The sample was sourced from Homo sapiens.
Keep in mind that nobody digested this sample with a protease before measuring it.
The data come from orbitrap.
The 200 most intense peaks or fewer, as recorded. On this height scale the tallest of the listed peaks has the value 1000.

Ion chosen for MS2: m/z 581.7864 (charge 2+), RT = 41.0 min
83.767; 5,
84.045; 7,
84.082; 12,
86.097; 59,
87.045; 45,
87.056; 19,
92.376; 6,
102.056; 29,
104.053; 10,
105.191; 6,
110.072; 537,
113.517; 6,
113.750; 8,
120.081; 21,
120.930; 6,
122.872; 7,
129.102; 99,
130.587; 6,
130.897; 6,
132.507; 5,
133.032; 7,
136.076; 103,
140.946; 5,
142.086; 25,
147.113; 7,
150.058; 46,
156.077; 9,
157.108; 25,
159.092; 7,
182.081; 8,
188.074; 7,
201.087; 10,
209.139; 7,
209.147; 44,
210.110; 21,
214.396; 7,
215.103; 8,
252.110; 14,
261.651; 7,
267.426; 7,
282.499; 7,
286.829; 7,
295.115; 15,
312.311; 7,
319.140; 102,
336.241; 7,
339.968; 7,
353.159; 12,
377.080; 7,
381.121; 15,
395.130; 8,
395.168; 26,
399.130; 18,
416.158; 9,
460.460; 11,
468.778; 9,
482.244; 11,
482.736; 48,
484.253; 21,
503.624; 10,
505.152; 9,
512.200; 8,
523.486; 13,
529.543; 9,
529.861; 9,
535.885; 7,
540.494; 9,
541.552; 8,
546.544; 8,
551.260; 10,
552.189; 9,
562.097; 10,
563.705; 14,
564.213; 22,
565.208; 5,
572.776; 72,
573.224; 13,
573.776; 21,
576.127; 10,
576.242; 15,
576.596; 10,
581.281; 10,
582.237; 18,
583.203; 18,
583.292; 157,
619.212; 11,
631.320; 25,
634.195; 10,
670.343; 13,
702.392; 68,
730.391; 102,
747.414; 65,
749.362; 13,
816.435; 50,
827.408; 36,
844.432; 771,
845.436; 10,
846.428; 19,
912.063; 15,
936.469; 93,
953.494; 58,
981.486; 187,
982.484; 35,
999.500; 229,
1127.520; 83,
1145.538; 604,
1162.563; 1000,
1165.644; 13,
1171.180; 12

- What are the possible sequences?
  RPTEFVNHY
ID confidence: very high, 99%
Also possible: nothing close

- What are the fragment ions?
  y1 at 182.081; y2 at 319.140; b4 at 484.253; b5 at 631.320; b6 at 730.391; b7 at 844.432; b8 at 981.486; y3-NH3 at 416.158; b7-NH3 at 827.408; b8-H2O++ at 482.244; b8-NH3++ at 482.736; a6 at 702.392; a7 at 816.435; a8 at 953.494; parent-H2O++ at 572.776; parent at 1162.563; internal-NH at 252.110; imm E-H2O at 84.045; imm N at 87.056; imm E at 102.056; imm H at 110.072; imm F at 120.081; imm Y at 136.076; b7 isotope at 845.436; b8 isotope at 982.484

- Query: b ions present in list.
  b4, b5, b6, b7 and b8.

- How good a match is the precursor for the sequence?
  Theory gives m/z 581.7856; the error is then +1.3 ppm.